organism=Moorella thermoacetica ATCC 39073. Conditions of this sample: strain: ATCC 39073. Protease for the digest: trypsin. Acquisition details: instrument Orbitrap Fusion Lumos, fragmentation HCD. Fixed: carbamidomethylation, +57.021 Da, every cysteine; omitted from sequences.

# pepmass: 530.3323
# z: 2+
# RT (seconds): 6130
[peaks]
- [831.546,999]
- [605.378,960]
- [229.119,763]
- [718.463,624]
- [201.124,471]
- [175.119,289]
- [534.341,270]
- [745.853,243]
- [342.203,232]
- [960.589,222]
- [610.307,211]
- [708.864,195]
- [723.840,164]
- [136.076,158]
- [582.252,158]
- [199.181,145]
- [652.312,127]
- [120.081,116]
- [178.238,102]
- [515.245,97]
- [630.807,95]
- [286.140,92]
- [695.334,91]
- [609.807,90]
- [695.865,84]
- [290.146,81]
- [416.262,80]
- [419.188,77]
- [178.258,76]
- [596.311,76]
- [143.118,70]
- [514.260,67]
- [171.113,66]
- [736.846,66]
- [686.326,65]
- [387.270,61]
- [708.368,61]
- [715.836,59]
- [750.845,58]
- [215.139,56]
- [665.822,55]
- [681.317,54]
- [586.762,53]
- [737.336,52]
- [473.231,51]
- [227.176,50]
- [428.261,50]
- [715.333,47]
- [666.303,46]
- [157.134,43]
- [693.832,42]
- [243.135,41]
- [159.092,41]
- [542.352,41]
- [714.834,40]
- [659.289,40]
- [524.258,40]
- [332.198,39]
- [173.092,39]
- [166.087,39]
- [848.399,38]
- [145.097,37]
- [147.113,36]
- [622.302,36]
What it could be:
1) VELIAFLVR [0.99]
PTMs: none; Precursor mass error: +1.2 ppm; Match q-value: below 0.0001; Order not shown by the fragments: L7-V8
Assigned peaks:
120.08 → immonium F
175.12 → y1
199.18 → internal LI-CO
201.12 → a2
215.14 → internal EL-CO
227.18 → internal LI
229.12 → b2
243.14 → internal EL
332.20 → internal IAF
342.20 → b3
387.27 → y3
534.34 → y4
605.38 → y5
718.46 → y6
831.55 → y7
960.59 → y8